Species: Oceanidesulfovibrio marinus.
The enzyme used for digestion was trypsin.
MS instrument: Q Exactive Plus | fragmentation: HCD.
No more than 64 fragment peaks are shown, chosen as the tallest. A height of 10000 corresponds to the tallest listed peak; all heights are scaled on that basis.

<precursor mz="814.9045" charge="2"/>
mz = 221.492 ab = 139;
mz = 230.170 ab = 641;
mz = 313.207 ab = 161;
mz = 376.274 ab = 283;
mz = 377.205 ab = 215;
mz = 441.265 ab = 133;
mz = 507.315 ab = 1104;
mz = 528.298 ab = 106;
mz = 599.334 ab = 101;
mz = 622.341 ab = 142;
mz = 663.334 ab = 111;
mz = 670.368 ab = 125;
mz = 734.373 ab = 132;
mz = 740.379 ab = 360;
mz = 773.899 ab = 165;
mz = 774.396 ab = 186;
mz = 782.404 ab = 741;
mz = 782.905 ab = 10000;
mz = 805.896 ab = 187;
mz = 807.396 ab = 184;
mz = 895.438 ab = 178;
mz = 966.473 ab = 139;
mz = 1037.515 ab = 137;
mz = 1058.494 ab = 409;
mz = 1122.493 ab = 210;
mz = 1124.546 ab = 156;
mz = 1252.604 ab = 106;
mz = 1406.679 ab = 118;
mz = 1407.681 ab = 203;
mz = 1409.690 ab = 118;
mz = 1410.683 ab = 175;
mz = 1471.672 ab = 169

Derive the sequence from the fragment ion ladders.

The precursor at m/z 814.9045, charge 2+, has a neutral mass of 1627.794 Da.

Here is the y series, read from the C-terminus and starting from water plus a proton (19.018):
y1 376.274: +357.256 = K(+229.16)
y2 507.315: +131.041 = M
y3 622.341: +115.026 = a mass that would fit D
y? 895.438: +273.097 = tentatively C(+57.02) + L/I, or S + W, order unknown
y? 966.473: +71.035 = A
y? 1037.515: +71.042 = A
y? 1124.546: +87.031 = S
y? 1252.604: +128.058 = Q
How far from the last y ion to MH+? 376.20 = M(+15.99) with the terminal +229.16

b ladder as read from the N-terminus, with a proton (1.007) as the base:
b1 377.205: +376.198 = M(+15.99) with the terminal +229.16
b? 663.334: +286.129 = a stretch that the mass alone does not identify
b? 734.373: +71.039 = A
b? 1122.493: +388.120 = a stretch that the mass alone does not identify
From the last b ion to the whole peptide (MH+, less water): 488.30 = tentatively K(+229.16) + M, order unknown

What the steps support is (+229.16)-M(+15.99)QSAA<gap 273.097><gap 115.026>MK(+229.16); they leave the rest open.

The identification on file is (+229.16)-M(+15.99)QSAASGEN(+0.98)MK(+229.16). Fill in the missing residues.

SGE accounts for the 273.097 gap (calc. 273.096).
N(+0.98) accounts for the 115.026 gap (calc. 115.027).
Its calculated mass is 1627.795 Da, and the precursor gives 1627.794.

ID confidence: 0.99
Assigned peaks: 782.905 = precursor-CH4SO++; 507.315 = y2; 230.170 = tag ion; 1058.494 = b9-CH4SO; 376.274 = y1; 377.205 = b1; 1122.493 = b9; 805.896 = precursor-H2O++; 895.438 = y6; 1124.546 = y9; 622.341 = y3; 966.473 = y7; 1037.515 = y8; 441.265 = b2-CH4SO; 734.373 = b5; 670.368 = b5-CH4SO; 663.334 = b4; 528.298 = b3-CH4SO; 1252.604 = y10; 599.334 = b4-CH4SO